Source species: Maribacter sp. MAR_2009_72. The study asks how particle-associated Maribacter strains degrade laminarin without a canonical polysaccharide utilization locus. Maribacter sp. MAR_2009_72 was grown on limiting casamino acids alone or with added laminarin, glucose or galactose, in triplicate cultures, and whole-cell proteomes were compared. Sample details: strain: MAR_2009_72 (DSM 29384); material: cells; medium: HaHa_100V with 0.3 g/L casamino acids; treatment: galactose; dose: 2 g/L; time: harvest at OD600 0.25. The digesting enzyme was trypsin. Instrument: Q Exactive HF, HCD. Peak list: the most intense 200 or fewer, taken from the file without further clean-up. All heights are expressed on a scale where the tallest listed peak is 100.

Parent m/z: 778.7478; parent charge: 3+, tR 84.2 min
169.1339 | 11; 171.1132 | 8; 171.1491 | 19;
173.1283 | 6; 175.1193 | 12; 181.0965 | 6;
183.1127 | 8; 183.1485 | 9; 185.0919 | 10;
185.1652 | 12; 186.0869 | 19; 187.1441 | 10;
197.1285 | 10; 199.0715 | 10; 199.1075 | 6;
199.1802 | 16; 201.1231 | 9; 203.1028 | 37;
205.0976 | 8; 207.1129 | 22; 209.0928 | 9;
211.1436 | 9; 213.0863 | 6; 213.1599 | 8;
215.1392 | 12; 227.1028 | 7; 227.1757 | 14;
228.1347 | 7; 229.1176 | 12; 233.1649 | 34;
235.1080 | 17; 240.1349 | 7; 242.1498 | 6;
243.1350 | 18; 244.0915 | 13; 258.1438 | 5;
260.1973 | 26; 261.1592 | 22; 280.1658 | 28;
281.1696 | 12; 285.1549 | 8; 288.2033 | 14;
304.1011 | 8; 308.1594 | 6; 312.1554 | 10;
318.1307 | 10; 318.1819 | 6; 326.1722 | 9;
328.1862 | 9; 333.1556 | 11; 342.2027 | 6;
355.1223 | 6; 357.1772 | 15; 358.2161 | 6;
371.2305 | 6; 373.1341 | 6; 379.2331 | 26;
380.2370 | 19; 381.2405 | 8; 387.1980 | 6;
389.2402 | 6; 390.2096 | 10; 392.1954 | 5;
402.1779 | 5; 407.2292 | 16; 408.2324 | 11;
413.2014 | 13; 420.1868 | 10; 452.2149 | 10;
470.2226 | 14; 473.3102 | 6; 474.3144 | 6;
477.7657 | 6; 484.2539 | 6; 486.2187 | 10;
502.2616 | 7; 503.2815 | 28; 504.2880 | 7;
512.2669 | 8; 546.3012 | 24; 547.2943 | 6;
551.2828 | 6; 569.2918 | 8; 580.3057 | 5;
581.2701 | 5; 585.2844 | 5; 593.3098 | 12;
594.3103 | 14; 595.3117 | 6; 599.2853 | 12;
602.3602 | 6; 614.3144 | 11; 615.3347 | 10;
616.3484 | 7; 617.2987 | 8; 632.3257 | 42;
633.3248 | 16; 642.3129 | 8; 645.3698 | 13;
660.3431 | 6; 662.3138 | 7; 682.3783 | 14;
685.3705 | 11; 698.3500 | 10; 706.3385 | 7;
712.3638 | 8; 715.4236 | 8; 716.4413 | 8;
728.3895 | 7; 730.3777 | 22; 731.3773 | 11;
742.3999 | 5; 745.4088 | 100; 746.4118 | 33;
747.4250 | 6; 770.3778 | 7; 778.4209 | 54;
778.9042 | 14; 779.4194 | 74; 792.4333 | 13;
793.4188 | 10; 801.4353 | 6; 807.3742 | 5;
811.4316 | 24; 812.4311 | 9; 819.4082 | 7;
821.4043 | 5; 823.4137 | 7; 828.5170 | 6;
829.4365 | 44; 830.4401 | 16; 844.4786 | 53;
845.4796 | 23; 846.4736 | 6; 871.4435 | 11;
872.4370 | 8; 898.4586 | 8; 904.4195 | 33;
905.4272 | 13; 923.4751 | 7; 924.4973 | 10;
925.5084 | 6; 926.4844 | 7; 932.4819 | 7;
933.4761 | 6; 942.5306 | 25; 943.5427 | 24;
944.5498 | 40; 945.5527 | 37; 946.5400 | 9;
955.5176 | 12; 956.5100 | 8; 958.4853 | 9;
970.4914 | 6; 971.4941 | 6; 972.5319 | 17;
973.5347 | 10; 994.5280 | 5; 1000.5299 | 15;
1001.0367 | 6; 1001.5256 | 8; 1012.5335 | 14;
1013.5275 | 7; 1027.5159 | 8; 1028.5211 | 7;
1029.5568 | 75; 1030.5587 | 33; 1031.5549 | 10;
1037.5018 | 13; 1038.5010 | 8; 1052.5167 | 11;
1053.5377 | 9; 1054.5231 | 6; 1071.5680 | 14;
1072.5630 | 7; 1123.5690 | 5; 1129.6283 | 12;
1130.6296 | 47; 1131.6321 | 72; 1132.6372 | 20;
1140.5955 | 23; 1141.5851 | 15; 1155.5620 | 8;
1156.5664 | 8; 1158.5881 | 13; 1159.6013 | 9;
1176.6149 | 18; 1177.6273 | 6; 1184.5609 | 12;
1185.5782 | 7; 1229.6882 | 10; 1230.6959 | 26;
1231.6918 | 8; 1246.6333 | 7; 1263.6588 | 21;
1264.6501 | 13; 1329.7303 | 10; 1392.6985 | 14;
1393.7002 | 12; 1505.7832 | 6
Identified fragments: y2 (260.1973), y3 (389.2402), y4 (503.2815), y5 (632.3257), y6 (745.4088), y7 (844.4786), y8 (972.5319), y9 (1029.5568), y10 (1176.6149), y11 (1263.6588), y12 (1392.6985), y13 (1505.7832), b2 (261.1592), b3 (318.1819), b5 (502.2616), b7 (730.3777), b8 (829.4365), b9 (942.5306), b10 (1071.5680), b11 (1158.5881), y3-H2O (371.2305), y4-H2O^2 (243.1350), y5-H2O (614.3144), y6-NH3 (728.3895), y8-NH3 (955.5176), y8-H2O^2 (477.7657), y9-NH3 (1012.5335), y10-NH3^2 (580.3057), y11-NH3 (1246.6333), b5-H2O (484.2539), b7-H2O (712.3638), b8-H2O (811.4316), b11-H2O (1140.5955), a2 (233.1649), internal GQV (285.1549), internal LDV (328.1862), internal FGQ (333.1556), internal VIE (342.2027), internal ENE-H2O (355.1223), internal LEN (357.1772), internal ENE (373.1341), internal PSLD (413.2014), internal SFGQ (420.1868), internal LENE (486.2187), internal PSLDV (512.2669), y4 iso1 (504.2880), y5 iso1 (633.3248), b7 iso1 (731.3773), y6 iso1 (746.4118), b8-H2O iso1 (812.4311), b8 iso1 (830.4401), y7 iso1 (845.4796), y8 iso1 (973.5347), y9 iso1 (1030.5587), y9 iso2 (1031.5549), b10 iso1 (1072.5630), b11 iso1 (1159.6013), y10 iso1 (1177.6273), y12 iso1 (1393.7002)
Possible identities: {"IFGPSLDVIESFGQVLENELK": "98%"}
Modifications: none; Molecular formula: C107H168N24O34; Precursor error: +2.6 ppm; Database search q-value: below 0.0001; Residues the ladder does not order: I1-F2, P4-S5, L6-D7, L20-K21
Likely interfering peptide: EPVVWDILENVLK (2+, m/z 777.43): b2 (227.1028), b3 (326.1722), y4 (473.3102), y7 (828.5170), y8 (943.5427), y9 (1129.6283)